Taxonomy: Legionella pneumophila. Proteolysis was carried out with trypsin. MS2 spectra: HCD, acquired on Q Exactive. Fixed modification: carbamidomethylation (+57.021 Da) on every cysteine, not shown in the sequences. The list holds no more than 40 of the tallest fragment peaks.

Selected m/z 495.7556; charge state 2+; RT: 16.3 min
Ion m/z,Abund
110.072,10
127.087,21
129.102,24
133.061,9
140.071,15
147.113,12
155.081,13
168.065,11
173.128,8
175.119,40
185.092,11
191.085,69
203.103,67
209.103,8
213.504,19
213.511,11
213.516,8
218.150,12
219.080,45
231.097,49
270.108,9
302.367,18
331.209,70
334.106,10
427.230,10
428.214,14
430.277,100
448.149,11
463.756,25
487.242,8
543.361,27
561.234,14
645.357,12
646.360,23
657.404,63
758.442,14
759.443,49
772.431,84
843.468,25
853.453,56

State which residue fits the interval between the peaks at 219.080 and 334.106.
Peak-to-peak difference 115.026; matches aspartate (D), residue mass 115.027.

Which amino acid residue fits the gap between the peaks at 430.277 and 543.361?
Difference 113.084, in line with leucine or isoleucine (L/I) (residue mass 113.084).

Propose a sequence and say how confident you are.
M(+15.99)ADNIVGVR
Certainty: 99%
Other contenders: none found

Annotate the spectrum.
175.12 y1+, 331.21 y3+, 430.28 y4+, 543.36 y5+, 657.40 y6+, 772.43 y7+, 843.47 y8+, 219.08 b2+, 334.11 b3+, 448.15 b4+, 561.23 b5+, 155.08 b2-CH4SO+, 270.11 b3-CH4SO+, 191.09 a2+, 463.76 prec-CH4SO++, 487.24 prec-NH3++